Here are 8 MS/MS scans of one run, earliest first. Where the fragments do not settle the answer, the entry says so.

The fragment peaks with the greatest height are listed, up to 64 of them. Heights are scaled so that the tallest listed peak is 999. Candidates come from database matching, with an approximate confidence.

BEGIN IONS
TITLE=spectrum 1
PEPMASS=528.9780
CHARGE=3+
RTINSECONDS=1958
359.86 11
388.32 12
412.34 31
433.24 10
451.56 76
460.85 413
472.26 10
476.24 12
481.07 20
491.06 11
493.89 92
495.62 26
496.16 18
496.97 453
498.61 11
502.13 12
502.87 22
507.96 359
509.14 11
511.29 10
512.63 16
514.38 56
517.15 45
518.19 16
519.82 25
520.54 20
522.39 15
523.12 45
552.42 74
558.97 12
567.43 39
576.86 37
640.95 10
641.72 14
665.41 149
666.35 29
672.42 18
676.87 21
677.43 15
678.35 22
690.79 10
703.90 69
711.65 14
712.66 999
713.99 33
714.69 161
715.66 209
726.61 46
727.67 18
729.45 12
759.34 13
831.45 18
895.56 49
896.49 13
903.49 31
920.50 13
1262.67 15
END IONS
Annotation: 552.42 (y(2)), 665.41 (y(3)), 576.86 (y(7)^2), 460.85 (b(5)^2), 903.49 (b(5)-NH3), 523.12 (p-H2O^3), 666.35 (y(3)+i)
Sequences that fit:
* (+304.21)-QRESDITK(+304.21) (prob. 98%)
Mass error: -0.4 ppm
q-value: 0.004
Protein's organism: Mus musculus
Measured neutral mass: 1583.912 Da

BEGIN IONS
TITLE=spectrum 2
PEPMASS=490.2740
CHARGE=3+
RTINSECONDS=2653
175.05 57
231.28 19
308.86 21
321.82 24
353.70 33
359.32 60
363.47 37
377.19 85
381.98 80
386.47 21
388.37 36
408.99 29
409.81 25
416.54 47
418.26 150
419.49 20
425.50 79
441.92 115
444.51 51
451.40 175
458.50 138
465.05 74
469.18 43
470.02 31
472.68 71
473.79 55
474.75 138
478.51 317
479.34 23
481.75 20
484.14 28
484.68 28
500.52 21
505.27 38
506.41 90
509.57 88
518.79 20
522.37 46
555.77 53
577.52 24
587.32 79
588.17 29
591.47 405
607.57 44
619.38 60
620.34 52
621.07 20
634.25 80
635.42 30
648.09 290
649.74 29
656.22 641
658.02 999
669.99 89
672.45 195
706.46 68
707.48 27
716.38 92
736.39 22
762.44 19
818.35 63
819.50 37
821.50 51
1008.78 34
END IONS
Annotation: 175.05 (y(1)), 359.32 (y(3)), 458.50 (y(4)), 587.32 (y(5)), 716.38 (y(6)), 377.19 (b(3)^2), 441.92 (b(4)^2), 506.41 (b(5)^2), 555.77 (b(6)^2), 591.47 (b(7)^2), 648.09 (b(8)^2), 736.39 (b(3)-NH3), 588.17 (y(5)+i)
Sequences that fit:
* (+304.21)-RYEEEVALR (prob. 99%)
Mass error: -0.3 ppm
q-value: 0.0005
Measured neutral mass: 1467.800 Da

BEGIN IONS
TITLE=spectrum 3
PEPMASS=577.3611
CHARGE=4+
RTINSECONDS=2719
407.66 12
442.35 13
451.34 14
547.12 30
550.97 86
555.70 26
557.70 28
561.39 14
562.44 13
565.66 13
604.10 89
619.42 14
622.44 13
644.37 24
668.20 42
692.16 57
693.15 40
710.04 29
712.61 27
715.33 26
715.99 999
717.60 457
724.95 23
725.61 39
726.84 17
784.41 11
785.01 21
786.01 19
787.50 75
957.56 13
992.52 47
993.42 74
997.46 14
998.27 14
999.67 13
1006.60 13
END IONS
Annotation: 555.70 (y(4)^2), 604.10 (y(5)^2), 668.20 (b(3)), 550.97 (b(4)^2), 712.61 (b(7)^2)
Sequences that fit:
* (+304.21)-AYEK(+304.21)PPEK(+304.21)K(+304.21) (prob. 90%)
Mass error: +0.0 ppm
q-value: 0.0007
Protein's organism: Mus musculus
Measured neutral mass: 2305.415 Da

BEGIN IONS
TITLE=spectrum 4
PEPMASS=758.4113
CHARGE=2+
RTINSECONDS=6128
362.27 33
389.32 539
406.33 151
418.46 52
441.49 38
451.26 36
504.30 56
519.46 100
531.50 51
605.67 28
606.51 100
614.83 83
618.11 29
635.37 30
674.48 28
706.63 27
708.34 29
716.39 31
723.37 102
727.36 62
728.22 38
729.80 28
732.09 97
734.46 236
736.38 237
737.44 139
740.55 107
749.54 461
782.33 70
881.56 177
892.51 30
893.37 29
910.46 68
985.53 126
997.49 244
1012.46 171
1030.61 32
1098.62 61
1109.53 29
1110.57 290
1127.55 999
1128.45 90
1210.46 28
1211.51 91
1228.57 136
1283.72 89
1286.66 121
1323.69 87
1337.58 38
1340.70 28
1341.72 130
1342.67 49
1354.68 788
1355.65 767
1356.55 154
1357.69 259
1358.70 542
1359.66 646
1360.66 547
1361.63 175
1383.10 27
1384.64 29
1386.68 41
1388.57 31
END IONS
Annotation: 389.32 (y(3)), 504.30 (y(4)), 635.37 (y(5)), 782.33 (y(6)), 910.46 (y(7)), 997.49 (y(8)), 1110.57 (y(9)), 406.33 (b(1)), 519.46 (b(2)), 606.51 (b(3)), 734.46 (b(4)), 881.56 (b(5)), 1012.46 (b(6)), 1127.55 (b(7)), 1228.57 (b(8)), 1341.72 (b(9)), 892.51 (y(7)-H2O), 716.39 (b(4)-H2O), 1109.53 (b(7)-H2O), 1211.51 (b(8)-NH3), 1323.69 (b(9)-H2O), 749.54 (p-H2O^2), 1128.45 (b(7)+i), 1342.67 (b(9)+i)
Sequences that fit:
* (+304.21)-TLSQFMDTLR (prob. 99%)
Mass error: -0.5 ppm
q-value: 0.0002
Protein's organism: Mus musculus
Measured neutral mass: 1514.808 Da

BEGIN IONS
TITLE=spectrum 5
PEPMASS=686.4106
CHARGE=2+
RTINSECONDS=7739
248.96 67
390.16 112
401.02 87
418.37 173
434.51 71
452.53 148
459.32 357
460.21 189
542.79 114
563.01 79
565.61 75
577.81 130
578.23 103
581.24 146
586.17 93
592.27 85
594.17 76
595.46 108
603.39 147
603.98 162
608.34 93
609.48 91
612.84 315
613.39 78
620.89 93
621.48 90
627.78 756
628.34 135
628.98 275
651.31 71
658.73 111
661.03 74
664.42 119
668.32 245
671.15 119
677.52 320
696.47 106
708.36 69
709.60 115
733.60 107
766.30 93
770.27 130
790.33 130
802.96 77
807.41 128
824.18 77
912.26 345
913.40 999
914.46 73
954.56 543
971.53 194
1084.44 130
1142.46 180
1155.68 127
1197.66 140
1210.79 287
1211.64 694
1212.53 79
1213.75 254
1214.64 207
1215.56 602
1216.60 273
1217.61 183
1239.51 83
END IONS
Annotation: 807.41 (y(6)), 954.56 (y(7)), 418.37 (b(1)), 565.61 (b(2)), 696.47 (b(3)), 971.53 (b(5)), 1084.44 (b(6)), 1197.66 (b(7)), 390.16 (a(1)), 668.32 (a(3)), 677.52 (p-H2O^2)
Sequences that fit:
* (+304.21)-IFMFQLLR (prob. 45%)
* (+304.21)-LFMFQLLR (prob. 45%)
I/L variants: identical fragment masses.
Measured neutral mass: 1370.807 Da

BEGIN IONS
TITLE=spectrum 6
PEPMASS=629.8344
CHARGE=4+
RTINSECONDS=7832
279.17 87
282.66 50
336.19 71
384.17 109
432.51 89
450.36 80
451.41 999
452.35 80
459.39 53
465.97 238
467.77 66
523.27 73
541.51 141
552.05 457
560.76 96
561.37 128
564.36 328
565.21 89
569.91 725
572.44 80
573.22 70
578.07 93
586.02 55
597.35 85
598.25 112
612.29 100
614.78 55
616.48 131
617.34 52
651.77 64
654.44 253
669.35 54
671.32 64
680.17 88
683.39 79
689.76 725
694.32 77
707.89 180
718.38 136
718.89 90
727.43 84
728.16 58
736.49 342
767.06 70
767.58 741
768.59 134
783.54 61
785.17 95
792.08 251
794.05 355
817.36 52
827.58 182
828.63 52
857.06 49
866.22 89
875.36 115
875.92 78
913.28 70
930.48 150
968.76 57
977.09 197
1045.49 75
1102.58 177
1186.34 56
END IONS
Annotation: 451.41 (y(1)), 564.36 (y(2)), 432.51 (y(5)^2), 467.77 (y(6)^2), 541.51 (y(7)^2), 569.91 (y(8)^2), 707.89 (y(10)^2), 736.49 (y(11)^2), 794.05 (y(12)^2), 654.44 (b(3)), 767.58 (b(4)), 930.48 (b(5)), 465.97 (b(5)^2), 1045.49 (b(6)), 1102.58 (b(7)), 552.05 (b(7)^2), 689.76 (b(9)^2), 718.38 (b(10)^2), 792.08 (b(11)^2), 827.58 (b(12)^2), 977.09 (b(15)^2), 727.43 (y(11)-H2O^2), 785.17 (y(12)-H2O^2), 616.48 (b(8)-H2O^2), 875.36 (y(13)^2 or b(13)-H2O^2), 452.35 (y(1)+i), 565.21 (y(2)+i), 768.59 (b(4)+i)
Sequences that fit:
* (+304.21)-MFAIYDGFEGFANGQIK(+304.21) (prob. 99%)
Mass error: +0.7 ppm
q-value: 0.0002
Protein's organism: Mus musculus
Measured neutral mass: 2515.308 Da

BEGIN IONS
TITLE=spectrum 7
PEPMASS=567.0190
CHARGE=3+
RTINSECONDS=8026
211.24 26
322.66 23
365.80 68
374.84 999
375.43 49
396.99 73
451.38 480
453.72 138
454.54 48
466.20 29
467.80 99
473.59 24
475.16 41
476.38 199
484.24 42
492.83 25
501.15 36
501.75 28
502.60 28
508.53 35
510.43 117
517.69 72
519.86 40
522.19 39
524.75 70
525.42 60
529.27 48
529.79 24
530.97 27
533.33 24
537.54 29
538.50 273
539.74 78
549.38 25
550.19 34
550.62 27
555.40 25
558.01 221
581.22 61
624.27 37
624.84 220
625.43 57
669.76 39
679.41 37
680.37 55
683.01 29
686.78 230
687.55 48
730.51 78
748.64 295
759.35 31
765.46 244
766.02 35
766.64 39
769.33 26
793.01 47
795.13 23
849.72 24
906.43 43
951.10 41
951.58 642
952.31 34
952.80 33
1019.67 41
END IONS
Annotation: 451.38 (y(1)), 538.50 (y(2)), 748.64 (y(4)), 374.84 (y(4)^2), 467.80 (y(5)^2), 765.46 (b(4)), 951.58 (b(5)), 476.38 (b(5)^2), 624.84 (b(8)^2)
Sequences that fit:
* (+304.21)-IFSLWPLSK(+304.21) (prob. 98%)
Mass error: -0.8 ppm
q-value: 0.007
Protein's organism: Mus musculus
Measured neutral mass: 1698.035 Da

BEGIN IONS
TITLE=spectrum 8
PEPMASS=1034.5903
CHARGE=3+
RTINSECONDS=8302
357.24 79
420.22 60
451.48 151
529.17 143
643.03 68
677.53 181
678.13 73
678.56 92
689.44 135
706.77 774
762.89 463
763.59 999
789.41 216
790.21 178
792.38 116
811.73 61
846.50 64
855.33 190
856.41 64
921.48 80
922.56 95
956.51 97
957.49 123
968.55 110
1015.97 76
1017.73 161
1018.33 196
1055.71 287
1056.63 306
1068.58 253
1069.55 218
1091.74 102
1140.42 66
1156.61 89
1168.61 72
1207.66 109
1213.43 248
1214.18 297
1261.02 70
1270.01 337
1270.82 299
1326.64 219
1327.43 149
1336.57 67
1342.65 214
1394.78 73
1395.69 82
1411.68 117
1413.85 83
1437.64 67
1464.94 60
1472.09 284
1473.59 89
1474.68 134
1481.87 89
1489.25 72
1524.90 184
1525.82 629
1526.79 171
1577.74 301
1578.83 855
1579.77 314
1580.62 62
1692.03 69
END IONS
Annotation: 451.48 (y(1)), 677.53 (y(3)), 792.38 (y(4)), 921.48 (y(5)), 1068.58 (y(6)), 1577.74 (y(11)), 789.41 (y(11)^2), 1207.66 (y(19)^2), 420.22 (b(1)), 689.44 (b(3)), 956.51 (b(6)), 1055.71 (b(7)), 1411.68 (b(10)), 706.77 (b(10)^2), 1524.90 (b(11)), 762.89 (b(11)^2), 811.73 (b(12)^2), 855.33 (b(13)^2), 1017.73 (b(16)^2), 1213.43 (b(19)^2), 1270.01 (b(20)^2), 1326.64 (b(21)^2), 1394.78 (b(10)-NH3), 1692.03 (b(13)-NH3), 1069.55 (y(6)+i)
Sequences that fit:
* (+304.21)-DRIPGIVPMQIPSPEVFEDLIK(+304.21) (prob. 99%)
Mass error: -0.0 ppm
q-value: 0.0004
Protein's organism: Mus musculus
Measured neutral mass: 3100.749 Da

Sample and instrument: Organism(s): Mus musculus. Half retinas extracted in methanol:acetonitrile:water, protein pellets resolubilized, reduced, alkylated, trypsin digested, C18 cleaned, TMTpro 16-plex labelled with pooled carrier; nanoLC 180 min on Orbitrap Eclipse with FAIMS, SPS MS3 real-time search, positive mode. Sample details: material: retina; mixed conditions: nine mouse strains at 4, 12 and 18 months, both sexes, plus pooled carrier channel. The enzyme used for digestion was trypsin. The instrument was Orbitrap Eclipse, and the fragmentation method was CID. Low-resolution MS/MS; allow 0.5 m/z on fragment masses.